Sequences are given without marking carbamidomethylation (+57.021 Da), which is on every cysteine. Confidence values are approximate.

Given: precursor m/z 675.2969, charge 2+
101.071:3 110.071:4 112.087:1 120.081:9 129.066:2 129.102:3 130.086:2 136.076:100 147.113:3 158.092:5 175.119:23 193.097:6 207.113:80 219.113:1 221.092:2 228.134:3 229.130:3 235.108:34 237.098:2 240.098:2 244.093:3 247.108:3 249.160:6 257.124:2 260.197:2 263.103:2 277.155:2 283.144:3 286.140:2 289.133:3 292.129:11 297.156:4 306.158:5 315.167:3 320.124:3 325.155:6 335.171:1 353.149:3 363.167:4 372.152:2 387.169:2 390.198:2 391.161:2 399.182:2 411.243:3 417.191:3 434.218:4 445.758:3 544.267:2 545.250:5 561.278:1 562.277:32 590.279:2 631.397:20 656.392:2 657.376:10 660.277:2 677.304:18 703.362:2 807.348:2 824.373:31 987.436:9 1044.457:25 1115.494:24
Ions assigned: 175.119 y1; 306.158 y2; 434.218 y3; 562.277 y4; 677.304 y5; 824.373 y6; 987.436 y7; 1115.494 y9; 235.108 b2; 363.167 b4; 158.092 y1-NH3; 289.133 y2-NH3; 417.191 y3-NH3; 544.267 y4-H2O; 545.250 y4-NH3; 660.277 y5-NH3; 807.348 y6-NH3; 207.113 a2; 335.171 a4; 129.066 int AG; 193.097 int GY-CO; 221.092 int GY; 229.130 int QQ-CO; 244.093 int DQ; 257.124 int QQ; 263.103 int FD; 292.129 int YAG; 372.152 int DQQ; 391.161 int FDQ; 101.071 imm(Q); 112.087 imm(R-NH3); 120.081 imm(F); 136.076 imm(Y)
Peptide candidates:
1) AYAGYFDQQMR: 90%
Formula: C60H84N16O18S
Precursor error: -5.8 ppm
Matched intensity: 77%

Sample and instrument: Biological source: Homo sapiens. Conditions of this sample: clinical group: histologically normal; time: adult; material: monocytes; extract: basic reversed-phase peptide fractionation; method: basic reversed-phase fractionation, LTQ Orbitrap Velos; fraction: 04. Ions fragmented via HCD.